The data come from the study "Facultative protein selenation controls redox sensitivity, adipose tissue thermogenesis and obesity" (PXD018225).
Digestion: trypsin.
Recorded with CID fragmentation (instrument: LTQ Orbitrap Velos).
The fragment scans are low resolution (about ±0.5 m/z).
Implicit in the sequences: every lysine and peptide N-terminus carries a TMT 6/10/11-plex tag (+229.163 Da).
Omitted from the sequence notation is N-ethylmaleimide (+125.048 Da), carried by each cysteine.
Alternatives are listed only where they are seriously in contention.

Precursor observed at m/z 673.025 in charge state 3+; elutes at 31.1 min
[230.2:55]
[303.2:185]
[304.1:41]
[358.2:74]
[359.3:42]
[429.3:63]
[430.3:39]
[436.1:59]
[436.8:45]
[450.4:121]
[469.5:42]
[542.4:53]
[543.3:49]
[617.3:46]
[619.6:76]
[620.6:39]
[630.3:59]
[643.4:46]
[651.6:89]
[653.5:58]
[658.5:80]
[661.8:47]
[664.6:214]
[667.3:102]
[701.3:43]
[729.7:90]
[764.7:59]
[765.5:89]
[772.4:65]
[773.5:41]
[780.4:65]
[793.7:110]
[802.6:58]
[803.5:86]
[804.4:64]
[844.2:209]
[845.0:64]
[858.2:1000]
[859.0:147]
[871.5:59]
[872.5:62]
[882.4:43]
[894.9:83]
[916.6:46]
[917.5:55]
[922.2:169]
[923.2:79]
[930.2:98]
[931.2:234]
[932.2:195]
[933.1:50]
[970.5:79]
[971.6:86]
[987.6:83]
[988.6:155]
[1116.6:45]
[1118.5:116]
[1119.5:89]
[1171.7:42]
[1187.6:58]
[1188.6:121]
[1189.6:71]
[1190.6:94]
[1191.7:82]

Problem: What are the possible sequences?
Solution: TCAIRPAGIYGAGEQR, probability 99%

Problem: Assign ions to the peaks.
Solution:
ion	m/z
y2	303.2
b5 2+	450.4
y6	617.3
b9 2+	619.6
b3	630.3
parent-H2O 3+	667.3
b11 2+ or y14 2+	729.7
y7	780.4
b13 2+	793.7
y15 2+	844.2
b14 2+	858.2
b5-NH3	882.4
b15 2+	922.2
y11	1118.5
y11 isotope	1119.5

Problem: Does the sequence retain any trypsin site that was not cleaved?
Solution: None were missed.

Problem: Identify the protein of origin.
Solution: Short-chain dehydrogenase/reductase family 42E member 1 (Sdr42e1, Q9D665), residues 181 to 196.

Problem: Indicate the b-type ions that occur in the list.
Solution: b3, b5, b9, b13, b14 and b15.

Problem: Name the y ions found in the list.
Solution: y2, y6, y7, y11 and y15.